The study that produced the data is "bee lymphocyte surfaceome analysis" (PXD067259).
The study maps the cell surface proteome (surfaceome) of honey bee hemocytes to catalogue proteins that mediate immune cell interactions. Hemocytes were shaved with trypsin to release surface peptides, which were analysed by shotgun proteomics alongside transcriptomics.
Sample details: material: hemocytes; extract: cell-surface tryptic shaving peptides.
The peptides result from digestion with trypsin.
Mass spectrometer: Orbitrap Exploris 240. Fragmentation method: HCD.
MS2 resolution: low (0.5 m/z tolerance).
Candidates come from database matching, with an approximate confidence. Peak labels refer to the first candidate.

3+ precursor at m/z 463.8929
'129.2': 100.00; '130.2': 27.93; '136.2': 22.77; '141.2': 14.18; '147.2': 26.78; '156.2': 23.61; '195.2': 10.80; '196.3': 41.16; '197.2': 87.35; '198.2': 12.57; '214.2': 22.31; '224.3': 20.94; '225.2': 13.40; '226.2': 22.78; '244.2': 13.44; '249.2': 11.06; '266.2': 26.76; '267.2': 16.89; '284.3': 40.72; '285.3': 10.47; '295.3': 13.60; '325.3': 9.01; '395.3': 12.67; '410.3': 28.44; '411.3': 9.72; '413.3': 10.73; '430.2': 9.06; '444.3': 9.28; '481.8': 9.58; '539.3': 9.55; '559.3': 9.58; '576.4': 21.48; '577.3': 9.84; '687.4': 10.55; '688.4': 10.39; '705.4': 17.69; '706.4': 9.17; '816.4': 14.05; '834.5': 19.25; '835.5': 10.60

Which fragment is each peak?
y1 147.2, y2 284.3, y3 413.3, y4 576.4, y5 705.4, y6 834.5, y7^2 481.8, y8^2 539.3, y1-H2O 129.2, y2-H2O 266.2, y3-H2O 395.3, y4-NH3 559.3, y5-H2O 687.4, y6-H2O 816.4, b2-H2O 224.3, b3-H2O 295.3, b4-H2O 410.3, a2 214.2, imm. Y 136.2, y4+i 577.3, y5+i 706.4, y6+i 835.5

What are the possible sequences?
QLADKEEYEHK (very high)